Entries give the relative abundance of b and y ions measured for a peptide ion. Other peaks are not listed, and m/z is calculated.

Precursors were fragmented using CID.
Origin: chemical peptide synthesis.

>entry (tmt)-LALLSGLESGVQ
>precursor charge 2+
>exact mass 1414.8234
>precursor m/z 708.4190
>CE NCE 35
# m/z;RA;annotation
246.145;6;y2
303.166;6;y3
343.254;8;b1
390.198;25;y4
414.291;8;b2
519.241;25;y5
527.375;17;b3
632.325;14;y6
640.460;61;b4
689.346;31;y7
727.492;19;b5
776.378;28;y8
784.513;6;b6
889.463;11;y9
897.597;36;b7
1002.547;8;y10
1026.640;42;b8
1073.584;8;y11
1113.672;19;b9
1170.693;25;b10
1269.762;100;b11
END

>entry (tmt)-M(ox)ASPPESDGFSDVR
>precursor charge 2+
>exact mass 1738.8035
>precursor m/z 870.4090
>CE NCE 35
# m/z;RA;annotation
274.187;43;y2
377.206;7;b1
535.275;29;b3
680.336;100;y6
795.363;14;y7
858.423;7;b6
882.395;14;y8
1060.482;50;b8
1205.543;50;y11
1292.575;14;y12
1363.612;14;y13
1466.631;50;b12
END

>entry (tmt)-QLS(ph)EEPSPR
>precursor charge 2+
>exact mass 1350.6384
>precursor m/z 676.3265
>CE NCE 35
# m/z;RA;annotation
272.172;5;y2
358.229;8;b1
359.204;3;y3
456.257;100;y4
471.313;7;b2
585.299;26;y5
714.342;20;y6
767.354;6;b4
881.340;3;y7
896.396;53;b5
994.424;2;y8
1080.481;4;b7
END

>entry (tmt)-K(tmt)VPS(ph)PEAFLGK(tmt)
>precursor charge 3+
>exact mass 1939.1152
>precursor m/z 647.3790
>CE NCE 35
# m/z;RA;annotation
188.642;1;y1(2+)
294.218;11;b1(2+)
343.752;64;b2(2+)
376.276;30;y1
382.747;2;y5(2+)
392.278;6;b3(2+)
433.297;32;y2
447.268;5;y6(2+)
475.777;12;b4(2+)
495.795;7;y7(2+)
524.304;8;b5(2+)
546.381;25;y3
579.294;11;y8(2+)
587.428;20;b1
588.825;53;b6(2+)
624.344;49;b7(2+)
627.820;21;y9(2+)
677.354;6;y10(2+)
686.497;22;b2
693.450;26;y4
697.878;16;b8(2+)
754.420;16;b9(2+)
764.487;20;y5
782.931;6;b10(2+)
783.549;4;b3
893.529;21;y6
950.548;16;b4
990.582;100;y7
1047.600;1;b5
1157.581;6;y8
1254.633;8;y9
END

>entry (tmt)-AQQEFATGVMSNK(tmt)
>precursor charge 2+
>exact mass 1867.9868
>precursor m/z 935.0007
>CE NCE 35
# m/z;RA;annotation
301.207;14;b1
376.276;39;y1
429.266;25;b2
432.744;19;y6(2+)
490.319;19;y2
557.324;28;b3
577.351;49;y3
686.367;81;b4
708.391;79;y4
807.460;18;y5
833.435;63;b5
864.481;70;y6
904.473;100;b6
965.529;65;y7
1005.520;47;b7
1036.566;60;y8
1062.542;26;b8
1161.610;58;b9
1183.634;70;y9
1292.651;33;b10
1312.677;35;y10
1379.683;12;b11
1440.735;21;y11
1493.726;18;b12
1568.794;18;y12
END

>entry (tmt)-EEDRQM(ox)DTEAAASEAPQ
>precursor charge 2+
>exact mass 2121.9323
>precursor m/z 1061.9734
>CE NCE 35
# m/z;RA;annotation
359.213;2;b1
444.209;2;y4
488.255;6;b2
531.241;4;y5
603.282;21;b3
673.315;4;y7
725.820;2;b10(2+)
744.352;6;y8
761.338;12;b11(2+)
796.857;37;b12(2+)
818.349;6;y15(2+)
840.373;4;b13(2+)
873.395;29;y9
882.871;2;y16(2+)
904.894;60;b14(2+)
940.412;100;b15(2+)
974.443;17;y10
988.939;21;b16(2+)
1034.477;23;b6
1149.504;23;b7
1379.595;17;b9
1450.632;4;b10
1520.665;12;y14
1521.669;13;b11
1635.692;4;y15
1808.781;4;b14
1879.818;13;b15
END

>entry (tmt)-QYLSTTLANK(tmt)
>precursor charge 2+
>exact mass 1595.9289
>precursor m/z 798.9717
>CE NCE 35
# m/z;RA;annotation
358.229;59;b1
376.276;31;y1
490.319;43;y2
521.292;67;b2
561.356;66;y3
634.376;79;b3
674.440;41;y4
721.408;50;b4
775.488;42;y5
822.456;18;b5
876.535;39;y6
923.504;26;b6
963.567;100;y7
1036.588;27;b7
1076.651;55;y8
1107.625;36;b8
1221.668;26;b9
1239.715;76;y9
END

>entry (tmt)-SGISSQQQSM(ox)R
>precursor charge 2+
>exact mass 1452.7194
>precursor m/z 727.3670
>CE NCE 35
# m/z;RA;annotation
317.202;38;b1
322.154;5;y2
333.155;5;y5(2+)
374.224;41;b2
409.186;11;y3
484.217;5;y8(2+)
487.308;100;b3
537.245;8;y4
540.759;5;y9(2+)
569.269;3;y10(2+)
574.340;49;b4
661.372;43;b5
665.304;38;y5
789.430;41;b6
793.362;16;y6
880.394;24;y7
917.489;59;b7
967.426;65;y8
1045.548;62;b8
1080.510;8;y9
1132.580;24;b9
1137.532;27;y10
1279.615;19;b10
END

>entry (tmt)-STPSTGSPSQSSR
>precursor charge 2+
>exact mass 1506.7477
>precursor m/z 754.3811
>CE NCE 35
# m/z;RA;annotation
262.151;8;y2
317.202;39;b1
331.167;6;y6(2+)
349.183;9;y3
374.683;3;y7(2+)
403.194;1;y8(2+)
418.250;47;b2
453.717;3;y9(2+)
477.242;5;y4
497.233;2;y10(2+)
515.303;4;b3
545.760;6;y11(2+)
564.274;4;y5
596.284;8;y12(2+)
602.335;4;b4
661.326;100;y6
703.382;16;b5
748.358;2;y7
760.404;50;b6
805.380;4;y8
847.436;3;b7
906.428;3;y9
944.489;41;b8
1031.521;2;b9
1090.512;1;y11
1159.579;18;b10
1191.560;29;y12
1246.611;12;b11
1333.643;78;b12
END